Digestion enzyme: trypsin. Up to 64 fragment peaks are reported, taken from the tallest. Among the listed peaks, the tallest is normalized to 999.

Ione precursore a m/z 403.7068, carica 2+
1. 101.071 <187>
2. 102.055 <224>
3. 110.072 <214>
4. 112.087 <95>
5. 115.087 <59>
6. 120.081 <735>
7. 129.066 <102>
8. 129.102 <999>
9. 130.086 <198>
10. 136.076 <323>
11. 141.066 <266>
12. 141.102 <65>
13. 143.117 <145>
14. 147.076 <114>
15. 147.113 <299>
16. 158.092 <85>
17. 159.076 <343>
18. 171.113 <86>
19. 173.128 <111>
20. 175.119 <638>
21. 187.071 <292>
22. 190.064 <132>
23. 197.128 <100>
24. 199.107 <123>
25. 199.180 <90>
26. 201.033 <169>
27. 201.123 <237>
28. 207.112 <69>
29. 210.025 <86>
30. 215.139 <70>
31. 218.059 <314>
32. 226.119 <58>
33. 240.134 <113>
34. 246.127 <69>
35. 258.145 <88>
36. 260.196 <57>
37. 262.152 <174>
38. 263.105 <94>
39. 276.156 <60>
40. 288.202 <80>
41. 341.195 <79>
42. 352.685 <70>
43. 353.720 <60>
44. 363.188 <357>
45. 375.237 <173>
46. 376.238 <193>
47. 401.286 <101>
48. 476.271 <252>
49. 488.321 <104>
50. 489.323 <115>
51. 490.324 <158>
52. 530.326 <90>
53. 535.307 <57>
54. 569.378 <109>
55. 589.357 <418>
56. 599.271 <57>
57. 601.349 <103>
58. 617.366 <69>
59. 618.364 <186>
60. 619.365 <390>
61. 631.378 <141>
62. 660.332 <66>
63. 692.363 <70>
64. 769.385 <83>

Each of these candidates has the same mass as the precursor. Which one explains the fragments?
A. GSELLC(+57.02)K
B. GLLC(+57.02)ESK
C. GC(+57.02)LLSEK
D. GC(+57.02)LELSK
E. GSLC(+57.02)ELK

C
Matched b and y ions per candidate: 1 for A, 3 for B, 6 for C, 4 for D and 3 for E.

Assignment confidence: high
Ion assignments: imm. E at 102.055 | y1-H2O+ at 129.102 | y1-NH3+ at 130.086 | y1+ at 147.113 | a2+ at 190.064 | b2+ at 218.059 | y2-H2O+ at 258.145 | y2+ at 276.156 | y3+ at 363.188 | y4+ at 476.271 | y5+ at 589.357